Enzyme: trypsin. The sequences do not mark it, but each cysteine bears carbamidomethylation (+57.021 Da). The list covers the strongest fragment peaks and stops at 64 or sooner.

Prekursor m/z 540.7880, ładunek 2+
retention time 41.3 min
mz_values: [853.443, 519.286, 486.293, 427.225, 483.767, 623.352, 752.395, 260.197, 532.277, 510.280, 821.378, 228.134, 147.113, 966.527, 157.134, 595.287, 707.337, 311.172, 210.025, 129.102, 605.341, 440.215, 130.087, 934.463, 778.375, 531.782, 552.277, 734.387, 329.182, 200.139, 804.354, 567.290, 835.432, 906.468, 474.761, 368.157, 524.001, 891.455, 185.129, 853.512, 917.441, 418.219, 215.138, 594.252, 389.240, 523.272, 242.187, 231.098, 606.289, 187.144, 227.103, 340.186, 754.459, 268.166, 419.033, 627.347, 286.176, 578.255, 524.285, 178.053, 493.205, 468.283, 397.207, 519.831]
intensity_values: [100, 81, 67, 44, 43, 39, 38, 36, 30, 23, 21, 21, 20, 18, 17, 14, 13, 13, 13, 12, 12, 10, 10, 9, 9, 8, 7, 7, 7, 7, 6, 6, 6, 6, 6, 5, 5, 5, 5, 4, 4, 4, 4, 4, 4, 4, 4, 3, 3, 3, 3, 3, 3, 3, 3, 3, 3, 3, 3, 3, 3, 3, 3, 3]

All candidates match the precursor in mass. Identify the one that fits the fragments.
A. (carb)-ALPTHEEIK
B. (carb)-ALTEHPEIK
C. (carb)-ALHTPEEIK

B fits best.

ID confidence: strong, 90%
Identified fragments:
129.102,y1-H2O
130.087,y1-NH3
147.113,y1
187.144,internal-LT-CO
200.139,a2
215.138,internal-LT
227.103,internal-PE
228.134,b2
231.098,internal-TE
242.187,y2-H2O
260.197,y2
311.172,b3-H2O
329.182,b3
340.186,internal-PEI
368.157,internal-TEH
389.240,y3
418.219,y7-H2O 2+
427.225,y7 2+
440.215,b4-H2O
468.283,y4-H2O
474.761,y8-H2O 2+
483.767,y8 2+
486.293,y4
493.205,internal-EHPE
531.782,precursor-H2O 2+
532.277,precursor-NH3 2+
567.290,a5
595.287,b5
605.341,y5-H2O
623.352,y5
734.387,y6-H2O
752.395,y6
821.378,b7
835.432,y7-H2O
853.443,y7
906.468,a8
934.463,b8
966.527,y8